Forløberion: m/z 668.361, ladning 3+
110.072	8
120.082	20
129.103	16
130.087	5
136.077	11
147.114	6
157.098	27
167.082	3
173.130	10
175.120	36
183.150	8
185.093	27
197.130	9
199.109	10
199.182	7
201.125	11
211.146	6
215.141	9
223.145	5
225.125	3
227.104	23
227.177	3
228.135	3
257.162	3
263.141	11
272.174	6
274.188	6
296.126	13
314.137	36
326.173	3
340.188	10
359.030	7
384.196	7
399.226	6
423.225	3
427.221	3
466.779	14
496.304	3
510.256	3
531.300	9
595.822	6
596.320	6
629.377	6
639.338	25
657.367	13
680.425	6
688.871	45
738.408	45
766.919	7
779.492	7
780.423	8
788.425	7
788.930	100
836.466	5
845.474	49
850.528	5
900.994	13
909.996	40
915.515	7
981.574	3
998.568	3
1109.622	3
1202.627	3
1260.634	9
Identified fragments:
- imm(F), 120.082
- a2, 157.098
- b2-H2O, 167.082
- TV-CO internal, 173.130
- y1, 175.120
- b2, 185.093
- LT-H2O internal, 197.130
- PE-CO internal, 199.109
- TV internal, 201.125
- LT internal, 215.141
- PE internal, 227.104
- y2-NH3, 257.162
- y2, 274.188
- b3-H2O, 296.126
- b3, 314.137
- PEL internal, 340.188
- a4, 399.226
- b4, 427.221
- y7++, 466.779
- b5-H2O, 510.256
- y8++, 531.300
- y9++, 595.822
- y9++ isotope, 596.320
- y5, 629.377
- y10++, 639.338
- y11++, 688.871
- y12++, 738.408
- y13-NH3++, 780.423
- y13++, 788.930
- y14-H2O++, 836.466
- y14++, 845.474
- y15-H2O++, 900.994
- y15++, 909.996
- y7-NH3, 915.515
- y10-NH3, 1260.634
Suggested sequence: SPELTVVSEEFRNQIVR
Assignment confidence: confident, 99%
Also possible: nothing close
PTMs: none; Monoisotopic mass: 2002.0484 Da; Precursor neutral mass: 2002.061 Da; Residues the ladder does not order: S1-P2, F11-R12, N13-I15

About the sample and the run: The origin of the sample is Homo sapiens. The proteins had been digested by trypsin. Fragmentation | HCD.